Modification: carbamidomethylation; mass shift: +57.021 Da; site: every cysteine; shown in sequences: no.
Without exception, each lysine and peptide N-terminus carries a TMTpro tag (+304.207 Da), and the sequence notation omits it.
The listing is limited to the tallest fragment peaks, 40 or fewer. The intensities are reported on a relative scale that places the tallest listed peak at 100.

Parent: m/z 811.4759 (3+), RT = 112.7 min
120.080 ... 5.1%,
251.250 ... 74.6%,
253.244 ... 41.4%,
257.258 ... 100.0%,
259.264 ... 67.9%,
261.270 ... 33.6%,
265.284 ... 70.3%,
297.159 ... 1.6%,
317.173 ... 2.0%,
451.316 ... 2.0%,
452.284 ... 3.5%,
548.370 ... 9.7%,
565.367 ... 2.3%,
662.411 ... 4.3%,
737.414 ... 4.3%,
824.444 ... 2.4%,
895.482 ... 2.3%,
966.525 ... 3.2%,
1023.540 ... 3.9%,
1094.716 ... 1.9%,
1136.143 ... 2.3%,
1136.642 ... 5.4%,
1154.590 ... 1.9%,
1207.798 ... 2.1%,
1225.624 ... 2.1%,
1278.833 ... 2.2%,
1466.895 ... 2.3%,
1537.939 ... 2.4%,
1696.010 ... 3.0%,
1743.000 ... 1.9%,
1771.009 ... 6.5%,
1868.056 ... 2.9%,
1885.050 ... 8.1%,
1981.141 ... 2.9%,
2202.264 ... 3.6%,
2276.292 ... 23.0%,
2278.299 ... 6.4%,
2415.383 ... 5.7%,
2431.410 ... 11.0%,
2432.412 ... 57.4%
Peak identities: y1 +K 451.316; y2 +P 548.370; y3 +N 662.411; y4 +K 1094.716; y5 +I 1207.798; y6 +A 1278.833; y8 +GM 1466.895; y9 +A 1537.939; y11 +SA 1696.010; y13 +GD 1868.056; y14 +L 1981.141; b1 +F 452.284; b2 +L 565.367; b4 +GD 737.414; b5 +S 824.444; b6 +A 895.482; b7 +A 966.525; b8 +G 1023.540; b9 +M 1154.590; b10 +A 1225.624; b12 +IK 1771.009; b13 +N 1885.050; a12 1743.000; prec 2432.412; imm(F) 120.080
Potential peptides:
1) FLGDSAAGMAIKNPK (very likely, 90%)
Calculated mass: 2431.4079 Da | Matched intensity: 24% | Residues the ladder does not order: G3-D4

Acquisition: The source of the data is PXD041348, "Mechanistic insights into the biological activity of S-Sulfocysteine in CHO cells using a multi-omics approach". The specimen is from Cricetulus griseus. Recorded for this sample: run type: fraction series; strain: CHO-K1 GS; material: cells; extract: tryptic peptides, high pH reversed-phase fraction; fraction: fraction 4. Enzyme used for proteolysis: trypsin. The data come from timsTOF Pro.